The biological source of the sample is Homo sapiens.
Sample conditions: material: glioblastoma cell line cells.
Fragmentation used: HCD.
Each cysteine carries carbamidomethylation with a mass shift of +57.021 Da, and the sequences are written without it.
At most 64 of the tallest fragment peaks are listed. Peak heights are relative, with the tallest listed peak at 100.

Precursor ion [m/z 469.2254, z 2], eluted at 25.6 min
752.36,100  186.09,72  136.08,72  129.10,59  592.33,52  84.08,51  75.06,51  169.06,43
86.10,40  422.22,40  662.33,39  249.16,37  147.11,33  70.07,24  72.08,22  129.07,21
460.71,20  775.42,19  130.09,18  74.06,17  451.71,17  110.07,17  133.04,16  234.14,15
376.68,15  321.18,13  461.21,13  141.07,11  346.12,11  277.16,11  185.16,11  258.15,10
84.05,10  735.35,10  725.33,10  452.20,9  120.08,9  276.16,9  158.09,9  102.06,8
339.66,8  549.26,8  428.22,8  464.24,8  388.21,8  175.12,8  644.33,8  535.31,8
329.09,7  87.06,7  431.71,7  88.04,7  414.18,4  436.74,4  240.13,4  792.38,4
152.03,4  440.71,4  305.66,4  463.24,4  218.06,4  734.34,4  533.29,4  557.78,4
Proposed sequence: GQCGITSSK
ID confidence: 99%
Modified residues: only the fixed ones | Chemical formula: C36H64N12O15S | Theoretical neutral mass: 936.4335 Da | Precursor mass error: +2.9 ppm | Intensity explained: 55% | Species: Homo sapiens | Precursor neutral mass: 936.436 Da
Peak assignments: 147.11 (y1) | 234.14 (y2) | 321.18 (y3) | 422.22 (y4) | 535.31 (y5) | 592.33 (y6) | 752.36 (y7) | 376.68 (y7^2+) | 440.71 (y8^2+) | 186.09 (b2) | 346.12 (b3) | 129.10 (y1-H2O) | 130.09 (y1-NH3) | 431.71 (y8-H2O^2+) | 169.06 (b2-NH3) | 329.09 (b3-NH3) | 158.09 (a2) | 460.71 (precursor-NH3^2+) | 218.06 (internal CG) | 74.06 (Imm-T) | 84.05 (Imm-Q-NH3) | 84.08 (Imm-K-NH3) | 86.10 (Imm-L/I) | 133.04 (Imm-C(cam))